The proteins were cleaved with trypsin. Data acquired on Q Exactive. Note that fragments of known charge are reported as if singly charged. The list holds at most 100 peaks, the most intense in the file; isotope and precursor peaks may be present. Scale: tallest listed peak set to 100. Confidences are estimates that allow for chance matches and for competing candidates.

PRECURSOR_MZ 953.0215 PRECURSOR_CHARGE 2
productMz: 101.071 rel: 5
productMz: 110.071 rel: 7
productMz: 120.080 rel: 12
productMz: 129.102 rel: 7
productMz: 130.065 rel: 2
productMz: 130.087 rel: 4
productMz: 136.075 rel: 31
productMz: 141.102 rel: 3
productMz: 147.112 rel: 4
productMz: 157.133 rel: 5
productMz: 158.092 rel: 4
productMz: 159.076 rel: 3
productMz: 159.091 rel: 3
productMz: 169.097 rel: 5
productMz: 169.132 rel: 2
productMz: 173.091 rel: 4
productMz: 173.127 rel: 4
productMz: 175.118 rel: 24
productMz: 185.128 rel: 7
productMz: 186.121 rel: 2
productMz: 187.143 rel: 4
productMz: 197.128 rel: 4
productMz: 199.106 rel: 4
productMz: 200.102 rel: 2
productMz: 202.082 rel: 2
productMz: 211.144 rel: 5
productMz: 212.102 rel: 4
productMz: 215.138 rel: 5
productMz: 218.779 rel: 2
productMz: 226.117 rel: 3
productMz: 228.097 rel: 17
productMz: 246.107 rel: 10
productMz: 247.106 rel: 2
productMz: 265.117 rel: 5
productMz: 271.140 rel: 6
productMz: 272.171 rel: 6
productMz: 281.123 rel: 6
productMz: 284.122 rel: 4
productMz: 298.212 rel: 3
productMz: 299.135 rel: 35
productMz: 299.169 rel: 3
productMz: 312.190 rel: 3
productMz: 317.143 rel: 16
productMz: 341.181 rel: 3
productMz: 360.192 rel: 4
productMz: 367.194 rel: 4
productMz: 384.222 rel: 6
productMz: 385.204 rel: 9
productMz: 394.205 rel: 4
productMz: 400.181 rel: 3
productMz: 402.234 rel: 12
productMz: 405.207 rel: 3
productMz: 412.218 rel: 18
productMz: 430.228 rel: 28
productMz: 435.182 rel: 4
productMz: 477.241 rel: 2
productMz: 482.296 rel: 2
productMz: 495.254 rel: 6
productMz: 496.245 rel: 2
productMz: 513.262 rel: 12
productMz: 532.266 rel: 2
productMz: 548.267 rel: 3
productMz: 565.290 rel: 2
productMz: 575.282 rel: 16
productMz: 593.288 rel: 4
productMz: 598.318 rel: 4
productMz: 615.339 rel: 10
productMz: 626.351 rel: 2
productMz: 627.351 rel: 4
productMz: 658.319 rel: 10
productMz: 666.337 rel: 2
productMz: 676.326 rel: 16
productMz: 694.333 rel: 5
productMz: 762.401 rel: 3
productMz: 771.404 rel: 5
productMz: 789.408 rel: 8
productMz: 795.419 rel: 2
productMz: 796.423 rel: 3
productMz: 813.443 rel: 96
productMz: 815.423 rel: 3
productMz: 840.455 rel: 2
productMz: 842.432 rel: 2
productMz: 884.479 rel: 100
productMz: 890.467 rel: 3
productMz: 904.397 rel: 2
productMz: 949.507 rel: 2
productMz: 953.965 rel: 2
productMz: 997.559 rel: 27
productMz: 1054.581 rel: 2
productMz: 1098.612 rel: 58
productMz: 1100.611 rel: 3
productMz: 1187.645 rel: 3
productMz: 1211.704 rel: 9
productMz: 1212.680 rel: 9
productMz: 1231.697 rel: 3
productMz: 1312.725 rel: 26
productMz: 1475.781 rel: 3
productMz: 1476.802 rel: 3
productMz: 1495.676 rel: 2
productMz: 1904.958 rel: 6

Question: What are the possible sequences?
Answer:
1. SGTALYTITLAPTPLTER | confident, 99%

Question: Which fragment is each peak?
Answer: 175.118 y1 +R, 405.207 y3 +TE, 615.339 y5 +PL, 813.443 y7 +PT, 884.479 y8 +A, 997.559 y9 +L, 1098.612 y10 +T, 1211.704 y11 +I, 1312.725 y12 +T, 1475.781 y13 +Y, 246.107 b3 +SGT, 317.143 b4 +A, 430.228 b5 +L, 593.288 b6 +Y, 694.333 b7 +T, 158.092 y1-NH3, 598.318 y5-NH3, 795.419 y7-H2O, 796.423 y7-NH3, 228.097 b3-H2O, 299.135 b4-H2O, 412.218 b5-H2O, 575.282 b6-H2O, 676.326 b7-H2O, 789.408 b8-H2O, 890.467 b9-H2O, 402.234 a5, 565.290 a6, 666.337 a7, 141.102 internal AP-CO, 157.133 internal AL-CO, 159.076 internal GT, 169.097 internal AP, 173.091 internal TA, 185.128 internal AL, 187.143 internal TI-CO, 197.128 internal TI-H2O, 199.106 internal PT, 211.144 internal PL, 215.138 internal TI, 247.106 internal YT-H2O, 265.117 internal YT, 312.190 internal TPL, 367.194 internal APTP, 136.075 imm(Y)

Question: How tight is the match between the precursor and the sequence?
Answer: +1.5 ppm, based on a calculated m/z of 953.0200.

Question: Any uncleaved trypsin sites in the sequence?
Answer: It has none.

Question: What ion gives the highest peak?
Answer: You are looking at y8 at m/z 884.479, which corresponds to the last 8 residues (APTPLTER), charge 1+.